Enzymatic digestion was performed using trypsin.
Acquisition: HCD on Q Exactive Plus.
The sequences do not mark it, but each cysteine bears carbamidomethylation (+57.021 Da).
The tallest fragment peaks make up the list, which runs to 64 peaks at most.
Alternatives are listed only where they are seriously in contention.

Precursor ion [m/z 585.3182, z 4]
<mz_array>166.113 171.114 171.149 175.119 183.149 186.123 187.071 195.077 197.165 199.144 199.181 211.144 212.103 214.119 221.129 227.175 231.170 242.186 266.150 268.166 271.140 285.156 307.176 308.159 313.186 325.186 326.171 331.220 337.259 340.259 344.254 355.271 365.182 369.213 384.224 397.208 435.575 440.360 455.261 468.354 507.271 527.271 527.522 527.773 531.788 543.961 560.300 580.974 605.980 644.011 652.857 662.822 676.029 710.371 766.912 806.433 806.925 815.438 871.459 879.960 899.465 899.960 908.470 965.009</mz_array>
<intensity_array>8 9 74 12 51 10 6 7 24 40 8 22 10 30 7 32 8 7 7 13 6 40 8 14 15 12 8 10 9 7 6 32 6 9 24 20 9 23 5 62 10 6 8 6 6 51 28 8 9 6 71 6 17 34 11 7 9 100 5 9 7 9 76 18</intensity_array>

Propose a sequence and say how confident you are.
VVNPLGEPIDGKGPIQYTERR 0.99

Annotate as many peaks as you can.
y14^2 (815.438); y16^2 (908.470); a2 (171.149); y11^2 (652.857); internal PL-CO (183.149); y14^3 (543.961); b2 (199.144); y12^2 (710.371); internal VN (214.119); y9^2 (560.300); internal PL (211.144); internal PLGE (397.208); y17^2 (965.009); y18^3 (676.029); b3 (313.186); internal PLG (268.166); internal NPL (325.186); y1 (175.119); y13^2 (766.912); internal GK (186.123); internal NP (212.103); y2 (331.220); y18^4 (507.271); y14-NH3^2 (806.925); internal LG (171.114); y11^3 (435.575); y16^3 (605.980); y15^2 (879.960); y16-NH3^2 (899.960); y2^2 (166.113); internal PID (326.171); y16-H2O^2 (899.465); b8 (806.433); internal GE (187.071); y8^2 (531.788)